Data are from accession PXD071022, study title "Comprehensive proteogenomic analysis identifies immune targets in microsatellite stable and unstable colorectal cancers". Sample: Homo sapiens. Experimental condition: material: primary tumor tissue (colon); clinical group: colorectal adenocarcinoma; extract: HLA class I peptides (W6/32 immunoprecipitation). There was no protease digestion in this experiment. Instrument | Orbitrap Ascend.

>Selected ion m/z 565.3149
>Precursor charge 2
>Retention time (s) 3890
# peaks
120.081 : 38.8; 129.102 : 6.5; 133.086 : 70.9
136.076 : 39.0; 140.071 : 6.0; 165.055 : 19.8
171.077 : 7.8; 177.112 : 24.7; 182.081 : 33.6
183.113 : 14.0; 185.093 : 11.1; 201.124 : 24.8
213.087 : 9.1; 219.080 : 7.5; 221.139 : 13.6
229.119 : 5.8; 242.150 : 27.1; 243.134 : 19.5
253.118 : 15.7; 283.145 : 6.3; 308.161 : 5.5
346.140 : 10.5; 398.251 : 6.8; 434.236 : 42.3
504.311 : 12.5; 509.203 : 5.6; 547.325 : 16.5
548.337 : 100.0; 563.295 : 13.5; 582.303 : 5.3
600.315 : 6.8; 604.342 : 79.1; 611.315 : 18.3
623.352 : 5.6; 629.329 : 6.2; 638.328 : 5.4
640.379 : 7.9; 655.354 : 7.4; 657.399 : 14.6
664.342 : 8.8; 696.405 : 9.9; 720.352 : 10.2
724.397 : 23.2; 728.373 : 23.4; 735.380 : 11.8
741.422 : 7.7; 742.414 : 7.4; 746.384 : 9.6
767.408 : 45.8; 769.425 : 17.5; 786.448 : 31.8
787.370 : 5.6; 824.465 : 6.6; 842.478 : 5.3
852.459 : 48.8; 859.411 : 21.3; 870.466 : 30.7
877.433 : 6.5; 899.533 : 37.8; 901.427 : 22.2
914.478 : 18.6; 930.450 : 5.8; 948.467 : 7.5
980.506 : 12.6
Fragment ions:
y5: 657.40
y6 +E: 786.45
y7 +I: 899.53
b5: 629.33
b6 +L: 742.41
b7 +Q: 870.47
y2-18: 242.15
y2-17: 243.13
y5-17: 640.38
y6-17: 769.43
b2-18: 213.09
b5-18: 611.32
b6-18: 724.40
b7-18: 852.46
b8-18: 980.51
a7: 842.48
internal RLQ: 398.25
Proposed sequence: ETIERLQQL (near certain)
PTMs: none
Elemental formula: C48H84N14O17
Theoretical neutral mass: 1128.6139 Da
Explained intensity: 27%
Backbone bonds with an ion: 6 of 8
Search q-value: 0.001
Order not shown by the fragments: E1-T2, Q8-L9